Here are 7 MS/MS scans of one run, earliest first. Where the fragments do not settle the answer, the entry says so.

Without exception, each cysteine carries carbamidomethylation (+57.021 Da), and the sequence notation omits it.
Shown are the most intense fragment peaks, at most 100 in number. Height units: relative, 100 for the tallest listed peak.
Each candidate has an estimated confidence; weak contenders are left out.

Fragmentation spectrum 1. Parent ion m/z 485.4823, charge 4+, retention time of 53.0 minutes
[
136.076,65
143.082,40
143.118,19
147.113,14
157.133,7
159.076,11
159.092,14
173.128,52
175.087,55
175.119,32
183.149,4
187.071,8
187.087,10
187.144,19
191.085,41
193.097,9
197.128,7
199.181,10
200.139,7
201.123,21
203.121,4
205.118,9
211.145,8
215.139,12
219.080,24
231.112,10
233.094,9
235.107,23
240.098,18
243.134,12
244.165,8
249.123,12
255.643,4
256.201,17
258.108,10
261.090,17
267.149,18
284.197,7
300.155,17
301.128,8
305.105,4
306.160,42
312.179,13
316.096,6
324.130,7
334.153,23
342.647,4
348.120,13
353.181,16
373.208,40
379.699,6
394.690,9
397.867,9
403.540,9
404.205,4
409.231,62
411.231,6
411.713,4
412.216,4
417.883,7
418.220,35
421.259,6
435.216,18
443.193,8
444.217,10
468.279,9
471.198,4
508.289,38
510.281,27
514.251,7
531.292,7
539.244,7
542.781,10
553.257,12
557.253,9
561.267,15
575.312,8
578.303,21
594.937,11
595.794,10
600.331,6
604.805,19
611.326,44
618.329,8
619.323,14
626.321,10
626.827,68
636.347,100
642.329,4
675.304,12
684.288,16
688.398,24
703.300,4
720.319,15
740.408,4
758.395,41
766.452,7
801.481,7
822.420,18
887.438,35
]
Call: EQLEGYLSMEFTTPHR selected as M+1 (confidence 99%)
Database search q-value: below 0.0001 | Source protein: Vitellogenin (PSYICH_LOCUS4159, A0A9P0GA57)
Explained peaks: 136.076 -> Y immonium, 175.119 -> y1, 205.118 -> y3²⁺, 240.098 -> b2-H2O, 255.643 -> y4²⁺, 258.108 -> b2, 300.155 -> int LEG, 312.179 -> y2, 348.120 -> int SME, 353.181 -> b3-H2O, 379.699 -> y6²⁺, 409.231 -> y3, 435.216 -> y7-H2O²⁺, 444.217 -> y7²⁺, 510.281 -> y4, 539.244 -> b5-H2O, 553.257 -> y9²⁺, 557.253 -> b5, 611.326 -> y5, 703.300 -> b6-NH3, 720.319 -> b6, 758.395 -> y6, 887.438 -> y7

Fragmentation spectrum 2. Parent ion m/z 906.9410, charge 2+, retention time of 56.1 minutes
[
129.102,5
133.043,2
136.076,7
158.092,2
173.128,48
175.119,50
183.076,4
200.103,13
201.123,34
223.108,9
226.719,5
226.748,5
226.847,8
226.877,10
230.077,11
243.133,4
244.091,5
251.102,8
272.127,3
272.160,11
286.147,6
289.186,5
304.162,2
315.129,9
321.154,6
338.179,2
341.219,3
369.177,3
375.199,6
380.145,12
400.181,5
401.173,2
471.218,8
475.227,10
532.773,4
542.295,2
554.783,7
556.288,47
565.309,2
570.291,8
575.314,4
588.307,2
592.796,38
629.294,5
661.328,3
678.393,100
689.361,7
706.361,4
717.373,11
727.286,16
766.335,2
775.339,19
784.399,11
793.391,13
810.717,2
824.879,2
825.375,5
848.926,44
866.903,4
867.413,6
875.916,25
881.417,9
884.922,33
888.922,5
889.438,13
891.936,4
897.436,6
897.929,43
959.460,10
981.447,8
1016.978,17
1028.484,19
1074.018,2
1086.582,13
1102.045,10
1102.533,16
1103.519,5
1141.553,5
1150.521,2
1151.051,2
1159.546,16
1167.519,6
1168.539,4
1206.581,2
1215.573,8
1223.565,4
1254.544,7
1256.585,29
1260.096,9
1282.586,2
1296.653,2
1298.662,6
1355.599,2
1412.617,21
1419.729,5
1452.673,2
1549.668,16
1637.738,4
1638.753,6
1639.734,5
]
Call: DNLGLDRPPYDYFAR selected as M+1 (confidence 99%)
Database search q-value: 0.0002 | Source protein: NADH dehydrogenase [ubiquinone] 1 alpha subcomplex subunit 8 (PSYICH_LOCUS3389, A0A9P0CPE0)
Explained peaks: 136.076 -> Y immonium, 158.092 -> y1-NH3, 175.119 -> y1, 230.077 -> b2, 400.181 -> b4, 556.288 -> y4, 592.796 -> y9²⁺, 784.399 -> b7, 848.926 -> y14²⁺, 897.436 -> parent-H2O²⁺, 897.929 -> parent-NH3²⁺, 1028.484 -> y8, 1141.553 -> b10, 1256.585 -> b11, 1282.586 -> y10-NH3

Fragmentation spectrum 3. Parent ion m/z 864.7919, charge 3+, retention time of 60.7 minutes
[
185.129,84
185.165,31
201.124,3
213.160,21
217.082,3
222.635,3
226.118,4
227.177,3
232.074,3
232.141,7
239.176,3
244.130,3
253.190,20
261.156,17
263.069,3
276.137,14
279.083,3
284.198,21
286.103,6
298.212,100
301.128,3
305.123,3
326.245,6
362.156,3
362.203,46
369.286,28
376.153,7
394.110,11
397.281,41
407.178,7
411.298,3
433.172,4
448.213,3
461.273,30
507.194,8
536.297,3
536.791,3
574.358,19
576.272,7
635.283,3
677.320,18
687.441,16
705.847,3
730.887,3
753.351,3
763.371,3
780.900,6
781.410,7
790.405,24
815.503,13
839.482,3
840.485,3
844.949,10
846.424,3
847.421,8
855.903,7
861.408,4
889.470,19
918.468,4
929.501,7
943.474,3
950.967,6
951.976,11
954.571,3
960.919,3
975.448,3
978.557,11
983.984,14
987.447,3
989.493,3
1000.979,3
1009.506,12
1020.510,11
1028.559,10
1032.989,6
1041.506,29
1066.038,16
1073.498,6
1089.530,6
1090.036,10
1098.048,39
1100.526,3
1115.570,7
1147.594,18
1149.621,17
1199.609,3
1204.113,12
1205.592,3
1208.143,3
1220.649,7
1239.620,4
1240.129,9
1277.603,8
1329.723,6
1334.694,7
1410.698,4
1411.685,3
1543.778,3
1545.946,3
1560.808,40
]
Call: IALVIDMM[+15.9949]KPENAGNYQLLVTNK selected as M+1 (confidence 80%); IALVIDM[+15.9949]MKPENAGNYQLLVTNK selected as M+1 (confidence 20%)
These differ only in where the modification sits.
Source protein: Obscurin (PSYICH_LOCUS8494, A0A9P0GFX6)
Explained peaks for the leading candidate: 185.129 -> b2, 185.165 -> int LV-CO, 201.124 -> int VT, 213.160 -> int LV, 227.177 -> int LL, 244.130 -> y2-NH3, 261.156 -> y2, 276.137 -> int M[+15.9949]K, 279.083 -> int MM[+15.9949], 284.198 -> int ALV, 298.212 -> b3, 326.245 -> int LVI, 362.203 -> y3, 369.286 -> a4, 394.110 -> int DMM[+15.9949], 397.281 -> b4, 407.178 -> int MM[+15.9949]K, 461.273 -> y4, 507.194 -> int IDMM[+15.9949], 574.358 -> y5, 687.441 -> y6, 780.900 -> y14²⁺, 815.503 -> y7, 844.949 -> y15²⁺, 918.468 -> y16²⁺, 978.557 -> y8, 983.984 -> y17²⁺, 1000.979 -> b18-NH3²⁺, 1009.506 -> b18²⁺, 1032.989 -> y18-NH3²⁺, 1041.506 -> y18²⁺, 1066.038 -> b19²⁺, 1089.530 -> y19-NH3²⁺, 1090.036 -> y19-NH3²⁺ iso1, 1098.048 -> y19²⁺, 1115.570 -> b20²⁺, 1147.594 -> y20²⁺, 1149.621 -> y10, 1204.113 -> y21²⁺, 1220.649 -> y11, 1239.620 -> y22²⁺, 1240.129 -> y22²⁺ iso1, 1334.694 -> y12, 1543.778 -> y14-NH3, 1560.808 -> y14

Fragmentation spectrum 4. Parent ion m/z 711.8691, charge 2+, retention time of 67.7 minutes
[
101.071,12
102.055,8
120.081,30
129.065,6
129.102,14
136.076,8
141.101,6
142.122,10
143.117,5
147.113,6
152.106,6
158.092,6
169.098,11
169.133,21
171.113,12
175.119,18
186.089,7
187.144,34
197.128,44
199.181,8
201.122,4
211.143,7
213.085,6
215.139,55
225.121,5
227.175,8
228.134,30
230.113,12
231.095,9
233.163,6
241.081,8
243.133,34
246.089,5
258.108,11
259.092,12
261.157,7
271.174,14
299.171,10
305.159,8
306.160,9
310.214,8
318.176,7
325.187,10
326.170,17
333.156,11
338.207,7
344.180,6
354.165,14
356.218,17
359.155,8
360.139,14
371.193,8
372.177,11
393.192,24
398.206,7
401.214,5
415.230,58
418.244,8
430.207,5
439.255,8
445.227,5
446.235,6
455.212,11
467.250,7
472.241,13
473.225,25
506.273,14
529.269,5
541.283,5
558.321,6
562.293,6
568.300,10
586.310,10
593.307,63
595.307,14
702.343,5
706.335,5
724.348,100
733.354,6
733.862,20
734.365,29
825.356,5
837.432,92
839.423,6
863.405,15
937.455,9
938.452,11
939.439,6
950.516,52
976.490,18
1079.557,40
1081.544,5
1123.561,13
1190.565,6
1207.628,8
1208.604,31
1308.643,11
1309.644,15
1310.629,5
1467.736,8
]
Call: LTQ[+0.9840]ELLMSLSMR (confidence 99%)
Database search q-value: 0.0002 | Source protein: Uncharacterized protein (PSYICH_LOCUS665, A0A9P0CKB1)
Explained peaks: 102.055 -> E immonium, 158.092 -> y1-NH3, 175.119 -> y1, 187.144 -> a2, 197.128 -> b2-H2O, 199.181 -> int LL-CO, 201.122 -> int SL, 215.139 -> b2, 225.121 -> int EL-H2O, 227.175 -> int LL, 241.081 -> int Q[+0.9840]E-H2O, 243.133 -> int EL, 259.092 -> int Q[+0.9840]E, 306.160 -> y2, 326.170 -> b3-H2O, 338.207 -> int ELL-H2O, 344.180 -> b3, 354.165 -> y6-NH3²⁺, 356.218 -> int ELL, 360.139 -> int TQ[+0.9840]E, 372.177 -> int Q[+0.9840]EL, 393.192 -> y3, 445.227 -> a4, 455.212 -> b4-H2O, 467.250 -> y8-NH3²⁺, 473.225 -> b4, 506.273 -> y4, 568.300 -> b5-H2O, 586.310 -> b5, 593.307 -> y5, 706.335 -> y6-H2O, 724.348 -> y6, 837.432 -> y7, 950.516 -> y8, 1079.557 -> y9, 1208.604 -> y10, 1309.644 -> y11

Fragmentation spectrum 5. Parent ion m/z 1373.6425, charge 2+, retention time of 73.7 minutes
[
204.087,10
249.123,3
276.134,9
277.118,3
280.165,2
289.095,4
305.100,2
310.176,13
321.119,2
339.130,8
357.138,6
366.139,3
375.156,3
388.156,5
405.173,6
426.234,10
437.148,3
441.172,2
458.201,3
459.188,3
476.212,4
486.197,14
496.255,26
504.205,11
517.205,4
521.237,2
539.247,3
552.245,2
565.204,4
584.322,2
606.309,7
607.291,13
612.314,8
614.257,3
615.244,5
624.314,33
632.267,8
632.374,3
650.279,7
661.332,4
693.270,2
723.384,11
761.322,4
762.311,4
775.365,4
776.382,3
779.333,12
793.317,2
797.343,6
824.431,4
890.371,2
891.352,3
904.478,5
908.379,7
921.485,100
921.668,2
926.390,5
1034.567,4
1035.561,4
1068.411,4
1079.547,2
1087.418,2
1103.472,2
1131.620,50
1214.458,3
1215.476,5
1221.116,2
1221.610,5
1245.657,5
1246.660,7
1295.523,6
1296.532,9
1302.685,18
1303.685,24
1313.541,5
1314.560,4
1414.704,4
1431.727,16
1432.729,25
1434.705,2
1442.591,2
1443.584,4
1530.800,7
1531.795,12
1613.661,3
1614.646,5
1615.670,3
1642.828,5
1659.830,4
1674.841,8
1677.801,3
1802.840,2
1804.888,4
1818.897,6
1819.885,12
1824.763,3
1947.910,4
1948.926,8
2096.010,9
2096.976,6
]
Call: EGSTFQFECQVEGNPLPTVQWYK selected as M+2 (confidence 55%); EGSTFQFECQVEGN[+0.9840]PLPTVQWYK selected as M+1 (confidence 40%)
A deamidated peptide is hard to tell from a heavier isotope of the unmodified one.
Source protein: Ig-like domain-containing protein (PSYICH_LOCUS13317, A0A9P0D3B4)
Explained peaks for the leading candidate: 249.123 -> int TF, 276.134 -> int FQ, 277.118 -> int FE, 289.095 -> int CQ, 310.176 -> y2, 357.138 -> b4-H2O, 375.156 -> b4, 426.234 -> int PTVQ, 437.148 -> int FEC, 496.255 -> y3, 504.205 -> b5-H2O, 517.205 -> int ECQV, 552.245 -> int FQFE, 565.204 -> int QFEC, 607.291 -> y4-NH3, 612.314 -> int PTVQW, 624.314 -> y4, 632.267 -> b6-H2O, 650.279 -> b6, 723.384 -> y5, 779.333 -> b7-H2O, 797.343 -> b7, 824.431 -> y6, 908.379 -> b8-H2O, 921.485 -> y7, 926.390 -> b8, 1034.567 -> y8, 1068.411 -> b9-H2O, 1131.620 -> y9, 1245.657 -> y10, 1246.660 -> y10 iso1, 1296.532 -> b11-NH3, 1302.685 -> y11, 1303.685 -> y11 iso1, 1313.541 -> b11, 1414.704 -> y12-NH3, 1431.727 -> y12, 1432.729 -> y12 iso1, 1442.591 -> b12, 1443.584 -> b12 iso1, 1530.800 -> y13, 1531.795 -> y13 iso1, 1613.661 -> b14, 1818.897 -> y15, 1947.910 -> y16, 1948.926 -> y16 iso1

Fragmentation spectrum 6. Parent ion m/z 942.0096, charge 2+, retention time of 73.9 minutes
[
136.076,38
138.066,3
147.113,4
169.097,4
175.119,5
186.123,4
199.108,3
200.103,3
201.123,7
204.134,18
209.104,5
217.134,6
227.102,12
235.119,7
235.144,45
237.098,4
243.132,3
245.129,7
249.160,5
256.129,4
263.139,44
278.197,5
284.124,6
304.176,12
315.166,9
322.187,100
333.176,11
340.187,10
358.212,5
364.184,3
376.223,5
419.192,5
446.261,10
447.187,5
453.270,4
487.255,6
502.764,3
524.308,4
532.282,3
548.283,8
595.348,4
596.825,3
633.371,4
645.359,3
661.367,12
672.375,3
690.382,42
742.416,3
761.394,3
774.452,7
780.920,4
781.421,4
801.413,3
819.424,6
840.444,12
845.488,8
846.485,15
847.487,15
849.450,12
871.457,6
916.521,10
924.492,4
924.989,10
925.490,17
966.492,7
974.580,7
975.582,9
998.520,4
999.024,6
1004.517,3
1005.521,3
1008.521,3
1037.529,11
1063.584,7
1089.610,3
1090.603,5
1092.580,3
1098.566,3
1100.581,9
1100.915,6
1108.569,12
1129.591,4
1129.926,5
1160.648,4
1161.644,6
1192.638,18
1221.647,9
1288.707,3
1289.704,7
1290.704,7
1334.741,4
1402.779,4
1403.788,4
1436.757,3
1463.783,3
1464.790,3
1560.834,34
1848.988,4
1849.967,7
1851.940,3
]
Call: IAHPEILAAFEPFLEGK selected as M+1 (confidence 99%)
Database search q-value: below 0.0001 | Source protein: Vitellogenin (PSYICH_LOCUS4159, A0A9P0GA57)
Explained peaks: 147.113 -> y1, 186.123 -> y2-H2O, 199.108 -> int PE-CO, 204.134 -> y2, 209.104 -> int AH, 217.134 -> int PF-CO, 227.102 -> int PE, 235.119 -> int HP, 243.132 -> int EI, 245.129 -> int PF, 304.176 -> b3-H2O, 315.166 -> y3-H2O, 322.187 -> b3, 333.176 -> y3, 340.187 -> int PEI, 358.212 -> int PFL, 419.192 -> int AAFE, 446.261 -> y4, 453.270 -> int PEIL, 487.255 -> int EPFL, 524.308 -> int PEILA, 548.283 -> b5, 595.348 -> int PEILAA, 596.825 -> b11²⁺, 633.371 -> a6, 661.367 -> b6, 672.375 -> y6-H2O, 690.382 -> y6, 774.452 -> b7, 780.920 -> y14²⁺, 781.421 -> y14²⁺ iso1, 801.413 -> y7-H2O, 819.424 -> y7, 840.444 -> y15-H2O²⁺, 845.488 -> b8, 846.485 -> b8 iso1, 847.487 -> b8 iso2, 849.450 -> y15²⁺, 916.521 -> b9, 966.492 -> y8, 1037.529 -> y9, 1063.584 -> b10, 1108.569 -> y10, 1192.638 -> b11, 1221.647 -> y11, 1334.741 -> y12, 1436.757 -> b13, 1463.783 -> y13, 1464.790 -> y13 iso1, 1560.834 -> y14

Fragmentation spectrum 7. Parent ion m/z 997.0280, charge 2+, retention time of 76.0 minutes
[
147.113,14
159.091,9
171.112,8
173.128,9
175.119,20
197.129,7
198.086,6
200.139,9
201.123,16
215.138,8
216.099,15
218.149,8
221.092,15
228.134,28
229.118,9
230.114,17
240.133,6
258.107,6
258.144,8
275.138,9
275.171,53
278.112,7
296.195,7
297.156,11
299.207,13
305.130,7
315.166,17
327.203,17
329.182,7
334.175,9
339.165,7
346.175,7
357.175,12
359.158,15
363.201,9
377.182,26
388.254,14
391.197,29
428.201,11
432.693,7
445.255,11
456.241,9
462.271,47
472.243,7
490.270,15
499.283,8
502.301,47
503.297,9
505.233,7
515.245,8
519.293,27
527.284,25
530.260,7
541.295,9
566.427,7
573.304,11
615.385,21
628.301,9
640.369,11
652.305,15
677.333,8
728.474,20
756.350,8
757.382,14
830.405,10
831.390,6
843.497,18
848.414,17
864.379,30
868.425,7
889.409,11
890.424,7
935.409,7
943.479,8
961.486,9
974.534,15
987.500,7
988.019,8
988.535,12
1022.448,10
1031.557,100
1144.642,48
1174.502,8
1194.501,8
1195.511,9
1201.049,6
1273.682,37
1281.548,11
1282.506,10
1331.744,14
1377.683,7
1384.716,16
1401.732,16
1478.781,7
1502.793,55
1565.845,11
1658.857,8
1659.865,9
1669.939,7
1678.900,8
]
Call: YGIGVTQEIGMDIINIGAK selected as M+1 (confidence 99%)
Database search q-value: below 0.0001 | Source protein: Probable hydroxyacid-oxoacid transhydrogenase, mitochondrial (PSYICH_LOCUS4566, A0A9P0G5R9)
Explained peaks: 147.113 -> y1, 171.112 -> int GI, 200.139 -> y2-H2O, 201.123 -> y2-NH3, 218.149 -> y2, 221.092 -> b2, 228.134 -> int IN, 229.118 -> int DI, 230.114 -> int TQ, 258.107 -> int QE, 258.144 -> y3-NH3, 275.171 -> y3, 327.203 -> int GIGV, 329.182 -> int VTQ, 334.175 -> b3, 359.158 -> int TQE, 363.201 -> a4, 388.254 -> y4, 391.197 -> b4, 462.271 -> a5, 472.243 -> int TQEI, 490.270 -> b5, 502.301 -> y5, 573.304 -> b6-H2O, 615.385 -> y6, 728.474 -> y7, 830.405 -> b8-H2O, 831.390 -> b8-NH3, 843.497 -> y8, 848.414 -> b8, 943.479 -> b9-H2O, 961.486 -> b9, 974.534 -> y9, 988.019 -> parent-NH3²⁺, 1031.557 -> y10, 1144.642 -> y11, 1273.682 -> y12, 1377.683 -> b13, 1384.716 -> y13-NH3, 1401.732 -> y13, 1502.793 -> y14, 1658.857 -> y16, 1659.865 -> y16 iso1

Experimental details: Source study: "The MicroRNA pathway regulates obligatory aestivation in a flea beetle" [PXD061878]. Sample: Psylliodes chrysocephalus. The sample: material: whole body, adult females (pool of 4). Digestion was done with trypsin. The instrument was Q Exactive, and the fragmentation method was HCD.